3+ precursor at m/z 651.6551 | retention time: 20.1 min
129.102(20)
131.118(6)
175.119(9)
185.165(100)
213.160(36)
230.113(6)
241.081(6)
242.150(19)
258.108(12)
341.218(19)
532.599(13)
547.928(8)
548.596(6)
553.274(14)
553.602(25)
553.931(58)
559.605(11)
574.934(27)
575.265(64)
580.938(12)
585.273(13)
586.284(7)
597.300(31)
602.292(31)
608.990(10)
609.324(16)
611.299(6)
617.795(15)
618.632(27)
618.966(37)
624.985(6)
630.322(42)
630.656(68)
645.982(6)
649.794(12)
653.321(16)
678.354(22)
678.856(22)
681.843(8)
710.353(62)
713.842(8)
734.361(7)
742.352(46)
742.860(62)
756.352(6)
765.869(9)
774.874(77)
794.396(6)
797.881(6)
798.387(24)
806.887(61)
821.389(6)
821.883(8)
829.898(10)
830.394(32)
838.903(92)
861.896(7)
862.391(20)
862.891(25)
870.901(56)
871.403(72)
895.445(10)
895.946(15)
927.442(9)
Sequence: VLQEGKETSVREM(+15.99)M(+15.99)QR (very strong, 99%)
Modified residues: oxidation on M13 and oxidation on M14
Formula: C78H137N25O29S2
Explained intensity: 58%
Bonds covered: 9 of 15
Measured neutral mass: 1951.943 Da
Order not shown by the fragments: T8-E12, M13-Q15
Peaks accounted for: 175.119 -> y1 | 185.165 -> a2 | 213.160 -> b2 | 341.218 -> b3 | 553.274 -> y9-CH4SO²⁺ | 580.938 -> y14³⁺ | 585.273 -> y9²⁺ | 617.795 -> y10-CH4SO²⁺ | 618.632 -> y15³⁺ | 618.966 -> y15³⁺ isotope | 630.322 -> precursor-CH4SO³⁺ | 630.656 -> precursor-CH4SO³⁺ isotope | 645.982 -> precursor-NH3³⁺ | 649.794 -> y10²⁺ | 678.856 -> b12²⁺ | 681.843 -> y11-CH4SO²⁺ | 710.353 -> y12-CH4SO²⁺ | 713.842 -> y11²⁺ | 742.352 -> y12²⁺ | 742.860 -> y12²⁺ isotope | 838.903 -> y14-CH4SO²⁺ | 861.896 -> y14-H2O²⁺ | 862.391 -> y14-NH3²⁺ | 862.891 -> y14-NH3²⁺ isotope | 870.901 -> y14²⁺ | 871.403 -> y14²⁺ isotope | 895.445 -> y15-CH4SO²⁺ | 895.946 -> y15-CH4SO²⁺ isotope | 927.442 -> y15²⁺

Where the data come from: Species of origin: Prevotella intermedia ATCC 25611 = DSM 20706. Peptides were produced with trypsin as the protease. MS/MS acquired on Orbitrap Fusion Lumos.